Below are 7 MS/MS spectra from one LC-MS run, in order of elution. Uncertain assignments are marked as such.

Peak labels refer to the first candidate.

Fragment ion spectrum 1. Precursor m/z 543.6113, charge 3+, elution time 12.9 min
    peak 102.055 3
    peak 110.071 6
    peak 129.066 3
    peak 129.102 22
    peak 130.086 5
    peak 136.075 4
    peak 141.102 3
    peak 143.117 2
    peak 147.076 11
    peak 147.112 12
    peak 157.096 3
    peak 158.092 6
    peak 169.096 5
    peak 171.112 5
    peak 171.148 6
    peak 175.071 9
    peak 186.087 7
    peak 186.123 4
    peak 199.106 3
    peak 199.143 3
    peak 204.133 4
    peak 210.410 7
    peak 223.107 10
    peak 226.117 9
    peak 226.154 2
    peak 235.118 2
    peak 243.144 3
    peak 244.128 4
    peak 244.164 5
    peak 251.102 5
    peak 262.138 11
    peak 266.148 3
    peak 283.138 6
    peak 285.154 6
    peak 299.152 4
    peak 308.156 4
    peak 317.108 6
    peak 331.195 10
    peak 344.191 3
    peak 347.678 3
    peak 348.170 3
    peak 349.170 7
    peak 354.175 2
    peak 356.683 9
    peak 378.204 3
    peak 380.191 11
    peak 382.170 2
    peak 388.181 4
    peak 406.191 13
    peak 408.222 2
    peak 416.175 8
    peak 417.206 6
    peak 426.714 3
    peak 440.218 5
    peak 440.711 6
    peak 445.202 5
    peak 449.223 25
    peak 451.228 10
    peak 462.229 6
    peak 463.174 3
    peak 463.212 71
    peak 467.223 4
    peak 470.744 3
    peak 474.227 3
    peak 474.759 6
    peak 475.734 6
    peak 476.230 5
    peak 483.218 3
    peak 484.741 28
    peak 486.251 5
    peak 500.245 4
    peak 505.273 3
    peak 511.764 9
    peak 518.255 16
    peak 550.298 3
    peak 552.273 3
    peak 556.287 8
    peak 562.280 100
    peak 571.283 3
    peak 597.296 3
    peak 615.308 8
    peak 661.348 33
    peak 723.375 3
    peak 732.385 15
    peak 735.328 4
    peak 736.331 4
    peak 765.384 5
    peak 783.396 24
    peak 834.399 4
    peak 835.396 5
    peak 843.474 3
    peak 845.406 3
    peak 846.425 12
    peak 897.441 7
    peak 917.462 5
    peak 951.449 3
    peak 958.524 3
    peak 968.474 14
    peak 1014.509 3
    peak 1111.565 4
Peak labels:
147.112  y1 +K
262.138  y2 +D
349.170  y3 +S
406.191  y4 +G
463.212  y5 +G
562.280  y6 +V
661.348  y7 +V
732.385  y8 +A
846.425  y9 +N
917.462  y10 +A
1014.509  y11 +P
1111.565  y12 +P
556.287  y12^2+
175.071  b2 +SS
417.206  b4 +GK[Carbamidomethyl]
518.255  b5 +T
615.308  b6 +P
308.156  b6^2+
356.683  b7^2+ +P
783.396  b8 +A
897.441  b9 +N
449.223  b9^2+
968.474  b10 +A
484.741  b10^2+
129.102  y1-H2O
130.086  y1-NH3
244.128  y2-H2O
388.181  y4-H2O
445.202  y5-H2O
223.107  y5-H2O^2+
500.245  b5-H2O
597.296  b6-H2O
299.152  b6-H2O^2+
347.678  b7-H2O^2+
348.170  b7-NH3^2+
765.384  b8-H2O
440.218  b9-H2O^2+
440.711  b9-NH3^2+
951.449  b10-NH3
475.734  b10-H2O^2+
476.230  b10-NH3^2+
147.076  a2
141.102  int PA-CO
143.117  int AV-CO
157.096  int VG
158.092  int AN-CO
169.096  int PA
171.112  int AV
171.148  int VV-CO
186.087  int AN
199.106  int TP
199.143  int VV
243.144  int GK[Carbamidomethyl]
266.148  int PPA
283.138  int PAN
285.154  int NAV
317.108  int GGSD
344.191  int GK[Carbamidomethyl]T
354.175  int PANA
380.191  int PPAN
451.228  int PPANA
550.298  int PPANAV
Top hit: SSGK[Carbamidomethyl]TPPANAVVGGSDK
Certainty: 0.75
Other candidates: none

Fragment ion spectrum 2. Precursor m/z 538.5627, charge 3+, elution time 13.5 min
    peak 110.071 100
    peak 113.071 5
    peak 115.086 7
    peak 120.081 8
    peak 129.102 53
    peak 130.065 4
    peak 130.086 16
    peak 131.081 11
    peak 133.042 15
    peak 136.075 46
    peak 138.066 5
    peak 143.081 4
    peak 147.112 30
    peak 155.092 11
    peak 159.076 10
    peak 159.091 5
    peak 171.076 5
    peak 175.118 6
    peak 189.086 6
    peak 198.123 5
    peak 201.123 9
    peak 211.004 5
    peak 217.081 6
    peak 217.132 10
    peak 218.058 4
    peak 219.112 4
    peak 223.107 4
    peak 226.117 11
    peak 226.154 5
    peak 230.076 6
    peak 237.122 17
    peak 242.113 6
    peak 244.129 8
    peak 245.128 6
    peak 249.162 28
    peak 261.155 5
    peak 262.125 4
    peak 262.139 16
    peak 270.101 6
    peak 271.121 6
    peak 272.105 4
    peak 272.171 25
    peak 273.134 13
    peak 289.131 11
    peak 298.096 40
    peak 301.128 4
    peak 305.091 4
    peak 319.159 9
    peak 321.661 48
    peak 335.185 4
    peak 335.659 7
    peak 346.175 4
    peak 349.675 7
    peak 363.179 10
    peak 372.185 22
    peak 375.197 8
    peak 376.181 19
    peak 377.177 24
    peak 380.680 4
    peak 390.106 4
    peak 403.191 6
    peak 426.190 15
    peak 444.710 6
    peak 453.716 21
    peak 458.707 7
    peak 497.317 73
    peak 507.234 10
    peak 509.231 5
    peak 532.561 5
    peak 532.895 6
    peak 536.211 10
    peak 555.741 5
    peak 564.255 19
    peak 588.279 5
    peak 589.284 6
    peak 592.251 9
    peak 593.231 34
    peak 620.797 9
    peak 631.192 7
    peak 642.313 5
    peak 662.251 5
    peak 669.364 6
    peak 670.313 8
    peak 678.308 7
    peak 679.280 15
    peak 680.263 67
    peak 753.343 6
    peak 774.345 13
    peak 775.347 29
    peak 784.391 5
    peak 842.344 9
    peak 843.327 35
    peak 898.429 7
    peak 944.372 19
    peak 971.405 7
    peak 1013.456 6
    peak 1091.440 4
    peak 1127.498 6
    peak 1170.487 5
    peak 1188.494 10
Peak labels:
147.112  y1 +K
262.139  y2 +N[Deamidated]
319.159  y3 +G
376.181  y4 +G
536.211  y5 +C[Carbamidomethyl]
593.231  y6 +G
680.263  y7 +S
843.327  y8 +Y
944.372  y9 +T
1091.440  y10 +F
1188.494  y11 +P
298.096  b2 +HC[Carbamidomethyl]
426.190  b3 +K
262.125  b4^2+ +P
670.313  b5 +F
335.659  b5^2+
129.102  y1-H2O
130.086  y1-NH3
244.129  y2-H2O
662.251  y7-H2O
1170.487  y11-H2O
753.343  b6-H2O
377.177  b6-H2O^2+
458.707  b7-H2O^2+
270.101  a2
642.313  a5
532.561  precursor-H2O^3+
217.132  int PF-CO
218.058  int GC[Carbamidomethyl]
226.154  int KP
230.076  int GGN[Deamidated]
245.128  int PF
289.131  int C[Carbamidomethyl]K
305.091  int SGC[Carbamidomethyl]
346.175  int PFT
390.106  int C[Carbamidomethyl]GGN[Deamidated]
110.071  Imm-H
120.081  Imm-F
133.042  Imm-C(cam)
136.075  Imm-Y
532.895  precursor-H2O^3+ isotope
Top hit: HC[Carbamidomethyl]KPFTYSGC[Carbamidomethyl]GGN[Deamidated]K
Certainty: 0.95
Other candidates: none
Chemical formula: C68H100N20O22S2
Stretches of unproven order: H1-C2

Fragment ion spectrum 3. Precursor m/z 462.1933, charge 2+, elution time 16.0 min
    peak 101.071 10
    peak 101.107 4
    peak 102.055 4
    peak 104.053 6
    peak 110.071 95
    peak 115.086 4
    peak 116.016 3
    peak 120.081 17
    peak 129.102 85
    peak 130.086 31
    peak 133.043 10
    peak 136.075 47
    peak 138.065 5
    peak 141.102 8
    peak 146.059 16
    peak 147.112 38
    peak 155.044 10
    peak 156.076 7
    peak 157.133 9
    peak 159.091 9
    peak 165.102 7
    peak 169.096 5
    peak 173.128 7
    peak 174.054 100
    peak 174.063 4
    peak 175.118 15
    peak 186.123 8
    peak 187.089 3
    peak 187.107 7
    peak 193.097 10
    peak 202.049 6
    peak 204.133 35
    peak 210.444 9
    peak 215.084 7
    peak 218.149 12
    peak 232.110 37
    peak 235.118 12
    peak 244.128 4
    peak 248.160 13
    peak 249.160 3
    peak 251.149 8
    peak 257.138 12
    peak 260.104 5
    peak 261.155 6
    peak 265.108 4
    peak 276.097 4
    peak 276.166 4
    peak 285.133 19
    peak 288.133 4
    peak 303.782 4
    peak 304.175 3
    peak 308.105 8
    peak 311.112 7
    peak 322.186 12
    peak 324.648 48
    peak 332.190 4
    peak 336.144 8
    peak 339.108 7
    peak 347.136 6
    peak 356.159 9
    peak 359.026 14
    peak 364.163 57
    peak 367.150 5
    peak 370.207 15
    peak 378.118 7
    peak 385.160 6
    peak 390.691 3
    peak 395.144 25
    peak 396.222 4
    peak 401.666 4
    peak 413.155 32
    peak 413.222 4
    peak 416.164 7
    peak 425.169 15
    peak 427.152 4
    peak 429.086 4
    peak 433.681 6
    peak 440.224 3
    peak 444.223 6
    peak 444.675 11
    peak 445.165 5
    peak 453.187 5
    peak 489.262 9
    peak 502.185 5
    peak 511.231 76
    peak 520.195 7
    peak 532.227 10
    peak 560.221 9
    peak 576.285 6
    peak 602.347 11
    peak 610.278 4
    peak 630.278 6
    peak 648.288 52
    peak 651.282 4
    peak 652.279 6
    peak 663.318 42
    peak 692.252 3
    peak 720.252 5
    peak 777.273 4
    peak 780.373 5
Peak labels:
147.112  y1 +K
204.133  y2 +G
364.163  y3 +C[Carbamidomethyl]
244.128  b2 +KD
560.221  b5 +SND
720.252  b6 +C[Carbamidomethyl]
777.273  b7 +G
129.102  y1-H2O
130.086  y1-NH3
186.123  y2-H2O
187.107  y2-NH3
347.136  y3-NH3
101.107  a1
453.187  precursor-H2O^2+
133.043  Imm-C(cam)
Top hit: KDSNDC[Carbamidomethyl]GK
Certainty: 0.35
Other candidates: none

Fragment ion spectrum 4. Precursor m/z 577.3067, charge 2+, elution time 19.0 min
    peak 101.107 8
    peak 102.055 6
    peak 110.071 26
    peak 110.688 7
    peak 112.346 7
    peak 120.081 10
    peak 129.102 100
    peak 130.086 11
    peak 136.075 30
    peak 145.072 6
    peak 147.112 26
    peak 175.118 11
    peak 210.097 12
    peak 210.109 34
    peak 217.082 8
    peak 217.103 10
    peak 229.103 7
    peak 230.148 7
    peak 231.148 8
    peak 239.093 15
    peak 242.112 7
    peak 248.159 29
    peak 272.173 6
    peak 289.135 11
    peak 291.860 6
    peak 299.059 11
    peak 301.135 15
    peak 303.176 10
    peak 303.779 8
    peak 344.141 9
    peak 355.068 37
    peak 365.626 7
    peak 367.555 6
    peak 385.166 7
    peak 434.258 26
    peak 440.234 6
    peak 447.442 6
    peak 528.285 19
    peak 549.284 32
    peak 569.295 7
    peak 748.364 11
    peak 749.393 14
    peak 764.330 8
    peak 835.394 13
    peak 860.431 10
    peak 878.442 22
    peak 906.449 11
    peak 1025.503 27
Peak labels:
147.112  y1 +K
248.159  y2 +T
434.258  y4 +SV
549.284  y5 +N[Deamidated]
749.393  y7 +SI
878.442  y8 +E
1025.503  y9 +F
906.449  b8
129.102  y1-H2O
130.086  y1-NH3
230.148  y2-H2O
860.431  y8-H2O
101.107  a1
102.055  Imm-E
120.081  Imm-F
Top hit: KFESIN[Deamidated]SVTK
Certainty: 0.99
Other candidates: none
Chemical formula: C51H84N12O18
Stretches of unproven order: S4-I5, S7-V8

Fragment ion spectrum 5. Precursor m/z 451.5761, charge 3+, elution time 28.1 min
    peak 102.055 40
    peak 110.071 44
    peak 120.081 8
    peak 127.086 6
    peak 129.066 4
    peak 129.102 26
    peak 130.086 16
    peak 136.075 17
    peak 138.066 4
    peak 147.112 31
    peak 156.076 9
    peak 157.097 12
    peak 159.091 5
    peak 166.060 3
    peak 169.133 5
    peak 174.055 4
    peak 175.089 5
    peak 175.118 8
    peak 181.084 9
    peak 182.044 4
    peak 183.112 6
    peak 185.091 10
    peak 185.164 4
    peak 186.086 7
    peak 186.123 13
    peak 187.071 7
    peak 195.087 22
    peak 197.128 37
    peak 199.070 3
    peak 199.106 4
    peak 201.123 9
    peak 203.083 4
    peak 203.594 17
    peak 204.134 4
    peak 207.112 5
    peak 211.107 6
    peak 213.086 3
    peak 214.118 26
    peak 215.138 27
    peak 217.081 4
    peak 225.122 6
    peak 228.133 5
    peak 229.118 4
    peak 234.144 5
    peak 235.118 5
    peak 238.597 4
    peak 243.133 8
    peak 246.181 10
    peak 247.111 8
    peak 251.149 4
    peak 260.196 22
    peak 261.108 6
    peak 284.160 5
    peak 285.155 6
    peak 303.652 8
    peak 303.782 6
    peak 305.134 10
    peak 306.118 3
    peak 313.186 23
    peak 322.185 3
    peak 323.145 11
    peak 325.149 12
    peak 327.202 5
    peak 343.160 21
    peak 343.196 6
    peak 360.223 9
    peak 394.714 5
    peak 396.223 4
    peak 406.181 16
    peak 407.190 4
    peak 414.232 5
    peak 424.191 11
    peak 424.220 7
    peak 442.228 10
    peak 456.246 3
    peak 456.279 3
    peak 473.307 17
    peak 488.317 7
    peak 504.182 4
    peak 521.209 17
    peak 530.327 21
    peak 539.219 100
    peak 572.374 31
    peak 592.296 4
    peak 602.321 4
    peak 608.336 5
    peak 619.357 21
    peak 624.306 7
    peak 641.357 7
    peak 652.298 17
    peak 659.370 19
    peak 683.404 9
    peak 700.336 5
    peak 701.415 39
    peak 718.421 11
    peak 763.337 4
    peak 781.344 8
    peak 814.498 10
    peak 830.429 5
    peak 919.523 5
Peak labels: no assignments
Top hit: unidentified

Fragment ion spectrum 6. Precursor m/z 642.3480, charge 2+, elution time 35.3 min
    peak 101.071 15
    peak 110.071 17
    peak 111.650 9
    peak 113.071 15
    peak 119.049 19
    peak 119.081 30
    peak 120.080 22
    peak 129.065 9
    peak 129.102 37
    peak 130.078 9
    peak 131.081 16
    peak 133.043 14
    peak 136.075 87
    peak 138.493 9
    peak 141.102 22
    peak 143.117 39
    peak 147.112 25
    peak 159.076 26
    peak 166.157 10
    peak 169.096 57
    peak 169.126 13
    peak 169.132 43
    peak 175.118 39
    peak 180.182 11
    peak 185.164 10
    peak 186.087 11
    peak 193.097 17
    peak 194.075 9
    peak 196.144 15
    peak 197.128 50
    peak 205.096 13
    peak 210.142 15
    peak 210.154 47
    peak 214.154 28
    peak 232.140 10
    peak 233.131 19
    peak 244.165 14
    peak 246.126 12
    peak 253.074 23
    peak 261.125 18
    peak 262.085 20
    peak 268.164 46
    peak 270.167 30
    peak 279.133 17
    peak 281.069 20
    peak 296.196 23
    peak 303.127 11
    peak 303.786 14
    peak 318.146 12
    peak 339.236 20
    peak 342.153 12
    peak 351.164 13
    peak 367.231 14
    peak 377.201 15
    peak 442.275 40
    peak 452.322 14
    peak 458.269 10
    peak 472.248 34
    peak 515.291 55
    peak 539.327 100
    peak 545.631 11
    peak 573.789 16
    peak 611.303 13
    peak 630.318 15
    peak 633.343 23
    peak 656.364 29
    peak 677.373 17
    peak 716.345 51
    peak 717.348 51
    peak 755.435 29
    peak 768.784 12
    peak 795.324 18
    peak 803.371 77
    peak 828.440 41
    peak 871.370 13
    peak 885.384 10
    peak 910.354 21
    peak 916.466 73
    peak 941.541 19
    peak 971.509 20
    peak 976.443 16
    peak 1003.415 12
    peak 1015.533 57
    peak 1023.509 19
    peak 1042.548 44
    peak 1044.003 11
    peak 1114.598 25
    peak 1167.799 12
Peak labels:
175.118  y1 +R
232.140  y2 +G
716.345  y6
803.371  y7 +S
916.466  y8 +L
1015.533  y9 +V
1114.598  y10 +V
169.096  b2 +AP
268.164  b3 +V
367.231  b4 +V
141.102  a2
339.236  a4
633.343  precursor-NH3^2+
296.196  int PVV
101.071  Imm-Q
133.043  Imm-C(cam)
717.348  y6 isotope
Top hit: APVVLSPQC[Carbamidomethyl]VGR at M+1
Certainty: 0.99
Other candidates: none
Chemical formula: C55H95N17O16S
Stretches of unproven order: A1-P2, P7-V10

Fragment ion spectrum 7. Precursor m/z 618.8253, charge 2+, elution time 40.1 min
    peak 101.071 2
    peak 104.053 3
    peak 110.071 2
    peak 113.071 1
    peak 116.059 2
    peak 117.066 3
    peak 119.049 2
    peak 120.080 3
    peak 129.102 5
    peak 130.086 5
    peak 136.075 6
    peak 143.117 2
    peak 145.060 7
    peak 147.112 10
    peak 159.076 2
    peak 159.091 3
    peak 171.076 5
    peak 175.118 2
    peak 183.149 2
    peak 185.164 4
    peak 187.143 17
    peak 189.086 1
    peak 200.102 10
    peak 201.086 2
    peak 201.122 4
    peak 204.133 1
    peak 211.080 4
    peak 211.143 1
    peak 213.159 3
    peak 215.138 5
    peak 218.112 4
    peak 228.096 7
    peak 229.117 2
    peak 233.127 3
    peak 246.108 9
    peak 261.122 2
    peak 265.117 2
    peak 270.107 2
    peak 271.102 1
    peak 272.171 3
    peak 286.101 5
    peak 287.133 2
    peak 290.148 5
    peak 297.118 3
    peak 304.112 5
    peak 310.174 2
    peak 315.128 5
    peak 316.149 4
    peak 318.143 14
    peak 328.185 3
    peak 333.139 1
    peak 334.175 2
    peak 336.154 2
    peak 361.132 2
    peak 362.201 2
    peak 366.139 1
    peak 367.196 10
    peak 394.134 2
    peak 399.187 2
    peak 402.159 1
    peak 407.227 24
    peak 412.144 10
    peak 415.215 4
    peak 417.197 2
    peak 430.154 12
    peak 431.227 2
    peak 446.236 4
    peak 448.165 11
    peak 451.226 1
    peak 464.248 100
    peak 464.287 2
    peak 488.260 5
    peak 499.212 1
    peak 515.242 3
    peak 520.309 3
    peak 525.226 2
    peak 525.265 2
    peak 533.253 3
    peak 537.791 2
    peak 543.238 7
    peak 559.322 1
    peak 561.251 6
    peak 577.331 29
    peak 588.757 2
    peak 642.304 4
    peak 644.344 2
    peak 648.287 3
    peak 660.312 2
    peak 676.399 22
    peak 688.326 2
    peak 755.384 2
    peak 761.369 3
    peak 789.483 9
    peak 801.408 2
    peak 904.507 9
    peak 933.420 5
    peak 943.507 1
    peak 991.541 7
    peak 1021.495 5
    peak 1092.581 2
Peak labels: no assignments
Top hit: no peptide assigned

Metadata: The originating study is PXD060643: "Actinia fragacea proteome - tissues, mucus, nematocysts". Origin (species): Actinia fragacea. Proteome survey of the sea anemone Actinia fragacea, comparing the venomous nematocyst extract with four tissues (acrorhagi, tentacles, mesenteric filaments, column) and mucus secretion. Nematocysts were isolated from pooled tentacles of specimen batches, and tissues and mucus were dissected from three specimens, to catalogue toxins, antimicrobial peptides and other bioactive proteins. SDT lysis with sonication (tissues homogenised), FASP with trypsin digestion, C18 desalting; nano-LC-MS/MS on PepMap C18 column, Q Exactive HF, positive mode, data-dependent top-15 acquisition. Proteins were cut into peptides with trypsin. Instrument: Q Exactive HF, HCD.